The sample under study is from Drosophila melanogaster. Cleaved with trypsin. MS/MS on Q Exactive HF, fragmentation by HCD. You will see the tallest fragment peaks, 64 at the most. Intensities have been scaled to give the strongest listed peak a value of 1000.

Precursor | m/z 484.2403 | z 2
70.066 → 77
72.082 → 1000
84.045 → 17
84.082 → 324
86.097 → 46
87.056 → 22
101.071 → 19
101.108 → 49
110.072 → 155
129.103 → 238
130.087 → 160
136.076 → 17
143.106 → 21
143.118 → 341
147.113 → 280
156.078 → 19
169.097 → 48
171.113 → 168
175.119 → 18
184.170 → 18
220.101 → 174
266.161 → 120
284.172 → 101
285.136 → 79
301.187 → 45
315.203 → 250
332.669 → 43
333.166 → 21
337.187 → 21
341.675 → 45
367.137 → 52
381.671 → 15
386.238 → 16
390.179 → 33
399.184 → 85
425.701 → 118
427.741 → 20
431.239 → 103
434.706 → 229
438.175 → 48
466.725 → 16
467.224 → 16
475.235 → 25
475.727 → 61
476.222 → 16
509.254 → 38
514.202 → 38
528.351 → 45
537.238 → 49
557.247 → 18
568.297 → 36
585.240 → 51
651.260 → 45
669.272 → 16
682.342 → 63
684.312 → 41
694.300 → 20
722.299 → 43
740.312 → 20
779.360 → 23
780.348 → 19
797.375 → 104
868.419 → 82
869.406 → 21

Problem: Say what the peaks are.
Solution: y1 +K (147.113), y2 +H (284.172), y3 +F (431.239), y4 +H (568.297), y5 +N (682.342), y5(2+) (341.675), y6 +D (797.375), y6(2+) (399.184), y7 +A (868.419), y7(2+) (434.706), b2 +VA (171.113), b5 +DNH (537.238), b6 +F (684.312), y1-H2O (129.103), y1-NH3 (130.087), y2-H2O (266.161), y5-NH3(2+) (333.166), y6-H2O (779.360), y6-NH3 (780.348), y6-H2O(2+) (390.179), y7-H2O(2+) (425.701), a2 (143.118), precursor-H2O(2+) (475.235), precursor-NH3(2+) (475.727), internal HF (285.136), internal DNH (367.137), internal ADNH (438.175), internal DNHF (514.202), V immonium (72.082), K-NH3 immonium (84.082), N immonium (87.056), K immonium (101.108), H immonium (110.072)

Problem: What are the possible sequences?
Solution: VADNHFHK
Confidence in the match: secure, 99%

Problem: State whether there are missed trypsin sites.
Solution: The peptide contains none.